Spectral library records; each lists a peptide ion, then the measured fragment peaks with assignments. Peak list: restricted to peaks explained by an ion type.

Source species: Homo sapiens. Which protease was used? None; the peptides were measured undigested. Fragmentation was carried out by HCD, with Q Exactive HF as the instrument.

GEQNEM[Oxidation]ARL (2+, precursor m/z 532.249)
mz[84.045]=480 immonium E-H2O
mz[86.097]=975 immonium L/I
mz[87.056]=140 immonium N
mz[101.072]=629 immonium Q
mz[102.056]=419 immonium E
mz[132.102]=346 y1
mz[159.077]=927 a2
mz[187.072]=1000 b2
mz[288.204]=169 y2
mz[315.130]=71 b3
mz[359.241]=232 y3
mz[430.209]=268 y7-H2O^2
mz[430.705]=89 y7-NH3^2
mz[442.277]=104 y4-CH4SO
mz[506.276]=219 y4
mz[571.320]=179 y5-CH4SO
mz[635.318]=153 y5
mz[685.367]=222 y6-CH4SO
mz[749.364]=290 y6
mz[813.421]=109 y7-CH4SO
mz[877.423]=103 y7
Assignment confidence: confident

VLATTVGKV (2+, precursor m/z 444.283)
mz[72.082]=562 immonium V
mz[74.061]=24 immonium T
mz[84.082]=120 immonium K-NH3
mz[86.097]=1000 immonium L/I
mz[118.087]=21 y1
mz[155.082]=107 internal-AT-H2O
mz[157.134]=31 internal-LA-CO
mz[173.093]=40 internal-AT
mz[173.129]=36 internal-TV-CO
mz[185.129]=27 internal-LA
mz[185.165]=610 a2
mz[186.124]=149 internal-GK
mz[201.124]=30 internal-TV
mz[213.160]=255 b2
mz[246.182]=51 y2
mz[256.130]=62 internal-ATT-H2O
mz[274.141]=25 internal-ATT
mz[284.199]=26 b3
mz[285.193]=32 y3-H2O
mz[286.177]=165 y3-NH3
mz[303.204]=114 y3
mz[402.272]=34 y4
mz[503.323]=32 y5
mz[604.369]=50 y6
mz[657.395]=26 y7-H2O
mz[675.406]=152 y7
mz[788.490]=28 y8
Assignment confidence: confident

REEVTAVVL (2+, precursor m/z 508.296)
mz[72.082]=1000 immonium V
mz[74.061]=22 immonium T
mz[84.045]=33 immonium E-H2O
mz[86.097]=395 immonium L/I
mz[102.056]=49 immonium E
mz[132.102]=193 y1
mz[143.118]=18 internal-AV-CO
mz[171.113]=23 internal-AV
mz[173.093]=21 internal-TA
mz[173.129]=43 internal-VT-CO
mz[199.145]=14 internal-VV
mz[201.124]=24 internal-VT
mz[229.119]=12 internal-EV
mz[231.171]=170 y2
mz[299.154]=33 b5-H2O^2
mz[334.673]=96 b6-H2O^2
mz[597.301]=33 b5-H2O
mz[615.312]=26 b5
mz[658.355]=21 a6
mz[686.349]=265 b6
mz[757.422]=135 a7
mz[785.417]=354 b7
mz[856.491]=33 a8
mz[884.486]=52 b8
Assignment confidence: probable

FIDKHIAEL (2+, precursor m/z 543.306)
mz[84.045]=59 immonium E-H2O
mz[84.082]=135 immonium K-NH3
mz[86.097]=1000 immonium L/I
mz[102.056]=73 immonium E
mz[110.072]=112 immonium H
mz[120.081]=458 immonium F
mz[132.103]=132 y1
mz[157.134]=270 internal-IA-CO
mz[173.093]=55 internal-AE-CO
mz[185.129]=165 internal-IA
mz[201.088]=122 internal-AE
mz[201.124]=25 internal-ID-CO
mz[229.119]=23 internal-ID
mz[233.166]=355 a2
mz[243.135]=221 y2-H2O
mz[244.128]=22 internal-DK
mz[251.151]=52 internal-HI
mz[261.161]=46 b2
mz[377.717]=31 b6^2
mz[413.235]=41 b7^2
mz[477.758]=28 b8^2
mz[494.275]=50 internal-IDKH
mz[623.332]=101 b5-H2O
mz[641.344]=35 b5
mz[754.427]=27 b6
Assignment confidence: confident